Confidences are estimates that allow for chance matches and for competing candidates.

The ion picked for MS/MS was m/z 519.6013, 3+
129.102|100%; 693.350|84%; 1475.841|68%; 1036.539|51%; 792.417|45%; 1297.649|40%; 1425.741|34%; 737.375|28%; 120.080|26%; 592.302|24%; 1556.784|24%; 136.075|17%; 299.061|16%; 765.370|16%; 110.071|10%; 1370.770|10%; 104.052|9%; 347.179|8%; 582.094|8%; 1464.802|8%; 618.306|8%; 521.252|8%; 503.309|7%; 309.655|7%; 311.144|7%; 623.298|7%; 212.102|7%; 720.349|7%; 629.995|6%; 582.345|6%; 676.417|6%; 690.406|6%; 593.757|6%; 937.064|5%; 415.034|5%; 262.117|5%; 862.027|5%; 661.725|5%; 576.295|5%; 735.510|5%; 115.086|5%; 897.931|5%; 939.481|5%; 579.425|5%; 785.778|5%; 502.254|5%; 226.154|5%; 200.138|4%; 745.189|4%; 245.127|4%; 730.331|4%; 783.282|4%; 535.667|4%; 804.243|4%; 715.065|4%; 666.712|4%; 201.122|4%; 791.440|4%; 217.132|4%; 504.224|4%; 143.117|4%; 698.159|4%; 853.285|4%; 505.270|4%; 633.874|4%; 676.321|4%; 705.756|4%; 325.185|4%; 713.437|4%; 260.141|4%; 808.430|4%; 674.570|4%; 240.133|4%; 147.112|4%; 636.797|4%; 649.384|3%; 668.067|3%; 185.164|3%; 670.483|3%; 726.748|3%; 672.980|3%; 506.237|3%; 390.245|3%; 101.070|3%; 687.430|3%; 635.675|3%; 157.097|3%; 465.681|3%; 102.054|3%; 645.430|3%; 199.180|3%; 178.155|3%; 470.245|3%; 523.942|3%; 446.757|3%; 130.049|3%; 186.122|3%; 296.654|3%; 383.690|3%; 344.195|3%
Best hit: MKFNPFVTSDRSK
Match confidence: 99%
PTMs: none | Calculated monoisotopic mass: 1555.7817 Da | Explained intensity: 59% | Cleavages seen: 10 of 12 | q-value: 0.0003 | Observed mass: 1555.782 Da | Residues the ladder does not order: F3-N4, R11-S12
Assignments:
147.112  y1
390.245  y3
505.270  y4
592.302  y5
296.654  y5^2
693.350  y6
347.179  y6^2
792.417  y7
939.481  y8
470.245  y8^2
1036.539  y9
1297.649  y11
1425.741  y12
260.141  b2
521.252  b4
618.306  b5
309.655  b5^2
765.370  b6
129.102  y1-H2O
676.321  y6-NH3
504.224  b4-NH3
737.375  a6
1556.784  p
201.122  int VT
212.102  int NP
217.132  int PF-CO
245.127  int PF
262.117  int FN
344.195  int PFV
506.237  int FNPF
104.052  imm(M)
120.080  imm(F)

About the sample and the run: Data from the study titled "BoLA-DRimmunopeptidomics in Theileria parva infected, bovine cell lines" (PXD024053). The biological material was derived from Bos taurus. Digestion protocol: none (no protease).